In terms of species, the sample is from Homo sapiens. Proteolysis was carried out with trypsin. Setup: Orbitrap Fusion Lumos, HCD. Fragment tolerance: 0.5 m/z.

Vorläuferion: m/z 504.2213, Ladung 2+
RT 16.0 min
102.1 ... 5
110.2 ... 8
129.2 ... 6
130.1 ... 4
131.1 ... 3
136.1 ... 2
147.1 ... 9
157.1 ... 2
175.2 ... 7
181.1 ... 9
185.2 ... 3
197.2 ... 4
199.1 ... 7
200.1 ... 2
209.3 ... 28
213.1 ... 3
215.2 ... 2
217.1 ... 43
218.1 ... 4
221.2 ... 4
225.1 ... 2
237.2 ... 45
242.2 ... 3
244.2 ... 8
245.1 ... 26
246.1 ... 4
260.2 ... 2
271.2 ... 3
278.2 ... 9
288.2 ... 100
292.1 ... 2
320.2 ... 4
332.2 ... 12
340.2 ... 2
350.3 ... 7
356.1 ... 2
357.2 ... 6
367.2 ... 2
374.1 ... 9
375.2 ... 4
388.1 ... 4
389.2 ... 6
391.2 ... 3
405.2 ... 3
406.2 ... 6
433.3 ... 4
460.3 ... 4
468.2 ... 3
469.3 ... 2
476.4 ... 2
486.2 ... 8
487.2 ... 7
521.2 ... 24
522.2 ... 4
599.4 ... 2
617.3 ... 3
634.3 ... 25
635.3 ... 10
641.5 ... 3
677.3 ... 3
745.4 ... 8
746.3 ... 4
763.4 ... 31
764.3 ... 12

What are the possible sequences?
DEEIDQMK - confident

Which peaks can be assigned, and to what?
147.1 (y1); 217.1 (a2); 245.1 (b2); 260.2 (y2-H2O); 278.2 (y2); 356.1 (b3-H2O); 374.1 (b3); 389.2 (y3-NH3); 406.2 (y3); 521.2 (y4); 522.2 (y4 isotope); 617.3 (y5-NH3); 634.3 (y5); 635.3 (y5 isotope); 745.4 (y6-H2O); 763.4 (y6); 764.3 (y6 isotope)

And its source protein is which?
Myosin-1 (MYH1, P12882), residues 1584 to 1591.

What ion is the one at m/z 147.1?
m/z 147.1: y1, the last residue (K), charge 1+.